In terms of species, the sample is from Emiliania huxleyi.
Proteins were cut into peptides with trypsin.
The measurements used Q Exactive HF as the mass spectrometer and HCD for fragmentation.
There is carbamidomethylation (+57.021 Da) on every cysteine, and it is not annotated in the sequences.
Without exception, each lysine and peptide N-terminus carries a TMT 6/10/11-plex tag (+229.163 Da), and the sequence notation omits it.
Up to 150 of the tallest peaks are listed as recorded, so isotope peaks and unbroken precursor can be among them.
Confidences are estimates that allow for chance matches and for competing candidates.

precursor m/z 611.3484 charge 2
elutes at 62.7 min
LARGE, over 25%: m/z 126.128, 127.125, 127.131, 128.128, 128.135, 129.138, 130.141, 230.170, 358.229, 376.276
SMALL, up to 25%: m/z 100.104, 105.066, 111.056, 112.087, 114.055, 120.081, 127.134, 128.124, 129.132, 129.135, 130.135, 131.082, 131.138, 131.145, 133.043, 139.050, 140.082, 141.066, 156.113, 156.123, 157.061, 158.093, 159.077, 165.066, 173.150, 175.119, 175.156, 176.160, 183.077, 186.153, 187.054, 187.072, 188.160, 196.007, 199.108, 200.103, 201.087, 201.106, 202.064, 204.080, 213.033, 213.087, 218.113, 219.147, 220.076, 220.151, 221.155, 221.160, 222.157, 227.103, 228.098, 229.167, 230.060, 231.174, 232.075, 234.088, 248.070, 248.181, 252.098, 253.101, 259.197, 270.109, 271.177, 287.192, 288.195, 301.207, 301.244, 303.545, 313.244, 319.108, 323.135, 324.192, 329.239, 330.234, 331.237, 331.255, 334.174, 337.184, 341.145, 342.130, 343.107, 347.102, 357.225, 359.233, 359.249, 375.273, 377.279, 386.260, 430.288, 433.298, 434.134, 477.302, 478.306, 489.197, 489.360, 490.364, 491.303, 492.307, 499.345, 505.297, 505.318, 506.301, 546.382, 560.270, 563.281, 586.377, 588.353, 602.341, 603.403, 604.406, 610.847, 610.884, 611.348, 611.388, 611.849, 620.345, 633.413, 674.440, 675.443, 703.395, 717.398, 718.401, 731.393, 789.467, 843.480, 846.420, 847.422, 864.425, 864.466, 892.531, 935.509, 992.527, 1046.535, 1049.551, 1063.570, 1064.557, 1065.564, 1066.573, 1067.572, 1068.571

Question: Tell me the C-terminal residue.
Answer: Residue: lysine (K).

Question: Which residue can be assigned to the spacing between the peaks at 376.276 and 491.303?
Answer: The match is aspartate (D): gap 115.027, residue mass 115.027.

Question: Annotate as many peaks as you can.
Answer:
- y1+, 376.276
- y2+, 491.303
- y3+, 620.345
- y4+, 717.398
- y5+, 864.466
- y6+, 935.509
- b1+, 287.192
- b2+, 358.229
- b3+, 505.297
- b5+, 731.393
- b6+, 846.420
- y1-NH3+, 359.249
- a1+, 259.197
- a2+, 330.234
- a3+, 477.302
- a5+, 703.395
- precursor++, 611.348
- internal-PED, 342.130
- internal-FPED, 489.197
- F immonium, 120.081
- tag ion, 230.170
- tag reporter, 126.128
- tag reporter, 127.125
- tag reporter, 127.131
- tag reporter, 127.134
- tag reporter, 128.124
- tag reporter, 128.128
- tag reporter, 128.135
- tag reporter, 129.132
- tag reporter, 129.135
- tag reporter, 129.138
- tag reporter, 130.135
- tag reporter, 130.141
- tag reporter, 131.138
- tag reporter, 131.145
- tag ion 13C, 231.174
- b1+ 13C, 288.195
- a2+ 13C, 331.237
- b2+ 13C, 359.233
- y1+ 13C, 377.279
- a3+ 13C, 478.306
- y2+ 13C, 492.307
- b3+ 13C, 506.301
- precursor++ 13C, 611.849
- y4+ 13C, 718.401
- b6+ 13C, 847.422

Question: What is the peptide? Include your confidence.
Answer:
- GAFPEDK (prob. 99%)
Probably co-isolated: VTGTSIGK (2+), giving b2+ 430.288, y2+ 433.298, y3+ 546.382, b4+ 588.353, y4+ 633.413, y7+ 892.531